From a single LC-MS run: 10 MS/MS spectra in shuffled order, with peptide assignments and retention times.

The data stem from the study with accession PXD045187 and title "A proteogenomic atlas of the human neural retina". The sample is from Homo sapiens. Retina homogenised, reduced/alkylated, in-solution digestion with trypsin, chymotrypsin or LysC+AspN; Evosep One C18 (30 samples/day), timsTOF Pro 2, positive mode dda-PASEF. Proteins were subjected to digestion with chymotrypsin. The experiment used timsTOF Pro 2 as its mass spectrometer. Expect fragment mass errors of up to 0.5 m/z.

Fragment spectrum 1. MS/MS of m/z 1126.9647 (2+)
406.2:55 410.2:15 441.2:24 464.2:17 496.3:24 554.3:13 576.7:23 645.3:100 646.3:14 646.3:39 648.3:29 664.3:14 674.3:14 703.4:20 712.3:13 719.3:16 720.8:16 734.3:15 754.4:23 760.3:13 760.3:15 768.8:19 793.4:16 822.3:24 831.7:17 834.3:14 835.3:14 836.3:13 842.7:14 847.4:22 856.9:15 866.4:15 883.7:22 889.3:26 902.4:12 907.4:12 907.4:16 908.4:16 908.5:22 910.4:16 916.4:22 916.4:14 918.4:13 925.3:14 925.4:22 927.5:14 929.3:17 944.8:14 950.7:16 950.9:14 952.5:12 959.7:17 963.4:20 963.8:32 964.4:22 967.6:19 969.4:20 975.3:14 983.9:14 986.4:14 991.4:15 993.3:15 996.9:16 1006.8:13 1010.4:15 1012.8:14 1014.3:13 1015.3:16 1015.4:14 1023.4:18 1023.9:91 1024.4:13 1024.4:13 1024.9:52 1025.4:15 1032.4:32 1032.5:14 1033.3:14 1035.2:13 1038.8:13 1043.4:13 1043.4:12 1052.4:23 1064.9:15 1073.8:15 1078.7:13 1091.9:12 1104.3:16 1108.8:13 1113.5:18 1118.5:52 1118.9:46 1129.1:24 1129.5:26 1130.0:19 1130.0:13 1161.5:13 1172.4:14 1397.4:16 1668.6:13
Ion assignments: y4 (406.2), y7 (645.3), y7 iso1 (646.3), b8-H2O (703.4), y8 (760.3), b9 (835.3), y9 (847.4), y10 (918.4), b10 (963.4), y11 (975.3), b22++ (1023.9), y12 (1032.4), precursor-H2O++ (1118.5), precursor-NH3++ (1118.9), y13 (1161.5)
Best hit: GFGGGSEENKEEGGASDPAAAQGM
Confidence: very strong, 99%
Elution time: 17.7 minutes

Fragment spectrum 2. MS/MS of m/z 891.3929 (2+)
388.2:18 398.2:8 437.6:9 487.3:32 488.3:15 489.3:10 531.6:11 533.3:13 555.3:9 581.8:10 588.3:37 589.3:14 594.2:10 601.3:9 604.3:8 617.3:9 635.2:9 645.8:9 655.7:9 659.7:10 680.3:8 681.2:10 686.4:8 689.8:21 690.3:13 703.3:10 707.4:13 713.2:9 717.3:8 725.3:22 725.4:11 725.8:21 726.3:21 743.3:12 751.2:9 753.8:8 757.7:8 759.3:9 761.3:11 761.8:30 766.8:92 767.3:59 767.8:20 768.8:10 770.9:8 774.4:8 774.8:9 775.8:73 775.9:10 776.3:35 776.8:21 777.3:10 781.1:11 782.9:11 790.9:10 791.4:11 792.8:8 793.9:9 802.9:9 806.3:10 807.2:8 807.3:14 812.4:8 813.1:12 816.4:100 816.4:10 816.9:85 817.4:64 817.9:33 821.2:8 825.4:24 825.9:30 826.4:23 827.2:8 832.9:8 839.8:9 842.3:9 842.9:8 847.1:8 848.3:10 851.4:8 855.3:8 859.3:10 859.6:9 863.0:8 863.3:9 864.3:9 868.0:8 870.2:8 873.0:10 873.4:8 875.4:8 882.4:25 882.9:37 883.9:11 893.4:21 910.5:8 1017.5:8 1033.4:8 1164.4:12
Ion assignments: b3 (388.2), b4 (487.3), y5 (533.3), b5 (588.3), b5 iso1 (589.3), a6 (617.3), b7 (774.4), b15++ (775.8), precursor-H2O++ (882.4), y9 (893.4), b10 (1033.4)
Best hit: KC(+57.02)VVTGEDGSESEATVN
Confidence: very strong, 98%
Elution time: 12.9 minutes

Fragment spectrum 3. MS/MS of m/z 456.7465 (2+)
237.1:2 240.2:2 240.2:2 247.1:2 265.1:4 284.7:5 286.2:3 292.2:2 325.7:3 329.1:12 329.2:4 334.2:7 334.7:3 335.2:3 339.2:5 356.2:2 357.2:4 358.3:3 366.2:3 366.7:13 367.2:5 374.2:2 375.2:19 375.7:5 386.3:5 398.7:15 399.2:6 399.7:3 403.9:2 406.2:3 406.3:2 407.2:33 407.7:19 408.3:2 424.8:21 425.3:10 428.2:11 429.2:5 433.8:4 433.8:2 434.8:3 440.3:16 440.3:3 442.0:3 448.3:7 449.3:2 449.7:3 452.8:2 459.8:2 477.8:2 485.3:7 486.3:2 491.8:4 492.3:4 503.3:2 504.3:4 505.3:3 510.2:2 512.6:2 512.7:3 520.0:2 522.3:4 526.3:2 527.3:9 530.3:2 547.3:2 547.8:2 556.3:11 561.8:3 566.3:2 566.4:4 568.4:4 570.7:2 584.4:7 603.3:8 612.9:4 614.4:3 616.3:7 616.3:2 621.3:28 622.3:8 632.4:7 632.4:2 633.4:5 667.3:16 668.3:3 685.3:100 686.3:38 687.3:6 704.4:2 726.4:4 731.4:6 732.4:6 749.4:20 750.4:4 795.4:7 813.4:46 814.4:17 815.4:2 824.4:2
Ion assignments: y2 (329.1), b3-H2O (339.2), b3 (357.2), y6++ (407.2), y3 (428.2), b4 (485.3), b4 iso1 (486.3), y4 (556.3), b5-H2O (566.4), b5 (584.4), y5-H2O (667.3), y5 (685.3), y5 iso1 (686.3), b6 (731.4), y6-H2O (795.4), y6 (813.4), y6 iso1 (814.4)
Best hit: VKEKVM(+15.99)Y
Confidence: very strong, 99%
Elution time: 8.7 minutes

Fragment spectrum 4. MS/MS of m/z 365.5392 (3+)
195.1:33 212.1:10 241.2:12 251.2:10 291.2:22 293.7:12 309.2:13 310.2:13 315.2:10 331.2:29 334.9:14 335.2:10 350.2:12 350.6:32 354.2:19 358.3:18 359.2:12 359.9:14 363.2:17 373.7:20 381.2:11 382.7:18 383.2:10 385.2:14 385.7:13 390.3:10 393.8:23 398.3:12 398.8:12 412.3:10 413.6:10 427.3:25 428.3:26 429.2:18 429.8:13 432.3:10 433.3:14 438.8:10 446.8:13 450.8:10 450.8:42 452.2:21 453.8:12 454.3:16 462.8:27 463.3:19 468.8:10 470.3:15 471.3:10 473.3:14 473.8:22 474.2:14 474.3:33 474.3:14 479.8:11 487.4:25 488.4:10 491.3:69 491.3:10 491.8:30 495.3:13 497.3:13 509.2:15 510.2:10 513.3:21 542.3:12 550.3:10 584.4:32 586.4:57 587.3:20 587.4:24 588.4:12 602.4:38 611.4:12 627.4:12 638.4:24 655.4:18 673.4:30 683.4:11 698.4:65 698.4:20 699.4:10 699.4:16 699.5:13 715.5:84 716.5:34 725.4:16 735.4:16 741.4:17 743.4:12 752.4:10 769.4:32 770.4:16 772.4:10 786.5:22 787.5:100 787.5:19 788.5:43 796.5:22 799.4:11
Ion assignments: b2 (195.1), b3-H2O (291.2), y5++ (293.7), b3 (309.2), y3 (331.2), y6++ (358.3), b7++ (382.7), y7++ (393.8), b8++ (446.8), y8++ (450.8), y4-NH3 (470.3), y4 (487.4), y4 iso1 (488.4), b5 (509.2), y5 (586.4), y5 iso1 (587.3), y6 (715.5), y6 iso1 (716.5), y7 (786.5)
Best hit: GHNAEVRKAL
Confidence: very strong, 99%
Elution time: 7.4 minutes

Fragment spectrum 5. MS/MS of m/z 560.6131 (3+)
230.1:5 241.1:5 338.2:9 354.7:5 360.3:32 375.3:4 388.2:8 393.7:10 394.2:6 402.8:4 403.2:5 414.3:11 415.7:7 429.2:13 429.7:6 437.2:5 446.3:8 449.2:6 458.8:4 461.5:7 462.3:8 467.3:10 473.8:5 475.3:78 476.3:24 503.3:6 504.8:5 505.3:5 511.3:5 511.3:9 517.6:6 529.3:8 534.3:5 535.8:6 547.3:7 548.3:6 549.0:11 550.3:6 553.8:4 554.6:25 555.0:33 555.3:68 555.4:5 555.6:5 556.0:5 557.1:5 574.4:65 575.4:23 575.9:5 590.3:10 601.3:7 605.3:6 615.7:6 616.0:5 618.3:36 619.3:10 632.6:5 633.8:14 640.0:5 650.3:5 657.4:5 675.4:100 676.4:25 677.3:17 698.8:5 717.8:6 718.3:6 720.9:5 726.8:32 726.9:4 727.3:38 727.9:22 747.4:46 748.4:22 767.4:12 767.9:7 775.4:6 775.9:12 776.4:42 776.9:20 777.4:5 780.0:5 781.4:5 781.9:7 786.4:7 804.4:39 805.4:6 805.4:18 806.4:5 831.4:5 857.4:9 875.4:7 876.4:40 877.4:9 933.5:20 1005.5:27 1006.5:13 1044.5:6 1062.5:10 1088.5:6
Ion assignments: y6++ (338.2), y3 (360.3), y7-H2O++ (393.7), y7++ (402.8), b4 (414.3), y8++ (467.3), y4 (475.3), y4 iso1 (476.3), b9++ (503.3), b10++ (553.8), precursor-H2O+++ (555.0), y5 (574.4), y5 iso1 (575.4), a6 (590.3), b6-NH3 (601.3), y10++ (605.3), b6 (618.3), b6 iso1 (619.3), y11++ (633.8), y6-H2O (657.4), y6 (675.4), y6 iso1 (676.4), y13++ (726.8), b7 (747.4), b7 iso1 (748.4), b14++ or y14-H2O++ (767.4), y14++ (776.4), y7 (804.4), y7 iso1 (805.4), b8 (876.4), b8 iso1 (877.4), y8 (933.5), b9 (1005.5), b9 iso1 (1006.5), y9 (1062.5), b10-H2O (1088.5)
Best hit: KVGEGFEEETVDGRK
Confidence: very strong, 99%
Elution time: 12.9 minutes

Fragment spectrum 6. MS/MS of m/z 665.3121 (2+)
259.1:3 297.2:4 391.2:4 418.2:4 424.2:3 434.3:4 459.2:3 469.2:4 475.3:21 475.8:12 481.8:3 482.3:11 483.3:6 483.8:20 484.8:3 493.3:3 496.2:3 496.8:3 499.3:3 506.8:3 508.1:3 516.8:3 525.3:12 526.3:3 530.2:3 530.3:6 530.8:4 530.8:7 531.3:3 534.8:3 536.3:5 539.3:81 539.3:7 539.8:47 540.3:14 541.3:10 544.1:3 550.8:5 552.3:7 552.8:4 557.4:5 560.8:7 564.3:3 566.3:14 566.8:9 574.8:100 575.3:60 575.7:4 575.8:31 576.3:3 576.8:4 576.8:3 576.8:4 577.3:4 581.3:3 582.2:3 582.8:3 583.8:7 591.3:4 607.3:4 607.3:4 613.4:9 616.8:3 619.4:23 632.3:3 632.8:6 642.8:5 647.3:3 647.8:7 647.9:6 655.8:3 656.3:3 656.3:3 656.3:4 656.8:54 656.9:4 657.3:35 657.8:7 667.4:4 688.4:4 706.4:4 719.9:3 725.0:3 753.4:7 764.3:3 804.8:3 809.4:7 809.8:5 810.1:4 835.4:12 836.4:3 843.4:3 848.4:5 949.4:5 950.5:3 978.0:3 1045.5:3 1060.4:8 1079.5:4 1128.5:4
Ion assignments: b8++ (475.3), b4 (482.3), b9++ (539.3), b10++ (574.8), b5 (619.4), b6-H2O (688.4), b6 (706.4), b7 (835.4), b7 iso1 (836.4), y7 (848.4), b8 (949.4), b8 iso1 (950.5)
Best hit: RLPDHSENQAY
Confidence: very strong, 99%
Elution time: 10.4 minutes

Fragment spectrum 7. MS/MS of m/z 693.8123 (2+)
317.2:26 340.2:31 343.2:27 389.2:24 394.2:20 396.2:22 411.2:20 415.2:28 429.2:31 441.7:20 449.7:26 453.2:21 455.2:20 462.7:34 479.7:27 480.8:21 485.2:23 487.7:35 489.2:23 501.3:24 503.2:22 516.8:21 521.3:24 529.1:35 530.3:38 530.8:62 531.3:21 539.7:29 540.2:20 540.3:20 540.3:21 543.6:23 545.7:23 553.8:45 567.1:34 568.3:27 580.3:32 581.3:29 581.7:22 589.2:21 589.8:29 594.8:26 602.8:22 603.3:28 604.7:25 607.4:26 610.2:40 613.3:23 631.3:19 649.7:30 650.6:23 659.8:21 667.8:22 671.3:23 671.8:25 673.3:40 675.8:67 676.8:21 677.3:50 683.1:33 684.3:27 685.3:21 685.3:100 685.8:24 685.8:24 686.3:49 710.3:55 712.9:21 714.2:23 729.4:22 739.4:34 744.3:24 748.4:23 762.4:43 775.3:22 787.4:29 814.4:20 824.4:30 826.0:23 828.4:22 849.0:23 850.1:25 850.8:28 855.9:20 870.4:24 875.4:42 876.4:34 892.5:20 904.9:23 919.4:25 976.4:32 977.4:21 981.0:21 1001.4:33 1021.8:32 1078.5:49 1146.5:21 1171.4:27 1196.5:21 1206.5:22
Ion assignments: b3 (317.2), y3-NH3 (394.2), y3 (411.2), y5 (613.3), b6 (677.3), y6 (710.3), y7 (824.4), b8 (875.4), b9 (976.4), b9 iso1 (977.4), y10 (1171.4)
Best hit: KSTMDNPTTTQY
Confidence: very strong, 99%
Elution time: 14.2 minutes

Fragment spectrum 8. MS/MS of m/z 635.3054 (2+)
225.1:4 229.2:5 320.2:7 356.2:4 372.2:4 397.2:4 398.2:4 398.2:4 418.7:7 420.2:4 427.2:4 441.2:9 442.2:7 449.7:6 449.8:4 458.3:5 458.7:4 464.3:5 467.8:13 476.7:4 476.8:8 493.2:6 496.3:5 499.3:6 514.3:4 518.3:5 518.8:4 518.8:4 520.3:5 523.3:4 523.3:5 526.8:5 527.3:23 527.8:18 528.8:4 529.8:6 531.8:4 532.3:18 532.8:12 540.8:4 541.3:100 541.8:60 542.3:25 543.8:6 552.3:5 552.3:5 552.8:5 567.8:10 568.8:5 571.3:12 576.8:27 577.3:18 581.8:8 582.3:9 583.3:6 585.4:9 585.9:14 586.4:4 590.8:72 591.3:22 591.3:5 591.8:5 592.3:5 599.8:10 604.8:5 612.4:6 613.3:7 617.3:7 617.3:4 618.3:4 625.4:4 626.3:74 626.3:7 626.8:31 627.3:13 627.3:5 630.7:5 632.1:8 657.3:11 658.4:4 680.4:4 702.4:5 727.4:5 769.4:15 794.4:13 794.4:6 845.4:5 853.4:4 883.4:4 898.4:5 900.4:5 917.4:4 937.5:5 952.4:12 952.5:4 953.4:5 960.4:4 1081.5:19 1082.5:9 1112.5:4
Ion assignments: b2-H2O (225.1), b3 (372.2), y5-H2O (458.3), b9++ (541.3), b10++ (590.8), y6 (613.3), precursor-H2O++ (626.3), b5 (657.3), b5 iso1 (658.4), y7 (769.4), b6 (794.4), y8 (898.4), b8 (952.4), b9 (1081.5), b9 iso1 (1082.5)
Best hit: ELEERHSAEVA
Confidence: very strong, 99%
Elution time: 9.4 minutes

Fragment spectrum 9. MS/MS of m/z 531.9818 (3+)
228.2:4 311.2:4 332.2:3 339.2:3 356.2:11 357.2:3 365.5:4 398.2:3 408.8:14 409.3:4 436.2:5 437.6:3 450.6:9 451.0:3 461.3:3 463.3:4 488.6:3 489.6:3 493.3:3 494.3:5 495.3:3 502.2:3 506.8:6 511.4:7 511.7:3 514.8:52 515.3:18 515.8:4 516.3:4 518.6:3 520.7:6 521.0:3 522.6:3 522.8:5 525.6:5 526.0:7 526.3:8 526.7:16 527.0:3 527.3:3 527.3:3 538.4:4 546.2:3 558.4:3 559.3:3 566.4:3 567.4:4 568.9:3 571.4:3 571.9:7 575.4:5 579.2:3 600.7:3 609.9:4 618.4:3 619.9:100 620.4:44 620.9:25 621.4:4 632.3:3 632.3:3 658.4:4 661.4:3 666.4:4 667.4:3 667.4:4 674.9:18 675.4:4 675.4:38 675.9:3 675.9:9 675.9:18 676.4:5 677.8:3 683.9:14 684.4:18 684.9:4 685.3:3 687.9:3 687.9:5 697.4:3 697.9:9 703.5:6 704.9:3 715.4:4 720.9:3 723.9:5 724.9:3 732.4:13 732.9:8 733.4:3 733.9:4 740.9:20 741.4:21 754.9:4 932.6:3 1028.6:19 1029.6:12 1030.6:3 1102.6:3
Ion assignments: b2 (228.2), b3 (356.2), b3 iso1 (357.2), y7++ (408.8), y4 (461.3), y9++ (514.8), b5 (566.4), y5 (575.4), y11++ (619.9), y12-H2O++ (674.9), y12++ (683.9), y6 (703.5), y13++ (740.9), y9 (1028.6), y9 iso1 (1029.6)
Best hit: INQPLPDLKNVKSK
Confidence: very strong, 99%
Elution time: 17.2 minutes

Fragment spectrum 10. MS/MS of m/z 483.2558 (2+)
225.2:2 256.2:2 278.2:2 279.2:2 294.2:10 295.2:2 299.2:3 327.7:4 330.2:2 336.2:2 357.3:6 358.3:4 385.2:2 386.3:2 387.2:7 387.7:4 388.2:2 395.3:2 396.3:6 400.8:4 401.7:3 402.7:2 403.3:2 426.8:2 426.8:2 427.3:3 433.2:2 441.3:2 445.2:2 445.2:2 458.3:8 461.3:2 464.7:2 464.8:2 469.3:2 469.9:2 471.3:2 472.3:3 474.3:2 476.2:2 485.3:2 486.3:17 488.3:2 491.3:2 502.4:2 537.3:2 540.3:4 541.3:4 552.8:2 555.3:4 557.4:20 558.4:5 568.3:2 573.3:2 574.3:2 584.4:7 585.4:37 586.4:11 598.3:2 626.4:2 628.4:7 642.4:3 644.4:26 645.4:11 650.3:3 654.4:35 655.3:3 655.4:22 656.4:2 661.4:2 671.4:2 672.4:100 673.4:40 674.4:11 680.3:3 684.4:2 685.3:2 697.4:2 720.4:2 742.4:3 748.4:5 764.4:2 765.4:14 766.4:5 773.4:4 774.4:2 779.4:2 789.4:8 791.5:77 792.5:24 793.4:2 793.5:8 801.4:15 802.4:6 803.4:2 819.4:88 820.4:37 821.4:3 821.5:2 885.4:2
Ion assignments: y2 (294.2), b3 (357.3), a4 (458.3), b4 (486.3), a5 (557.4), b5 (585.4), b5 iso1 (586.4), a6 (644.4), b6-H2O (654.4), b6 (672.4), b6 iso1 (673.4), y6-NH3 (748.4), y6 (765.4), y6 iso1 (766.4), b7-H2O (801.4), b7 (819.4), b7 iso1 (820.4)
Best hit: SIREVSFQ
Confidence: very strong, 99%
Elution time: 18.8 minutes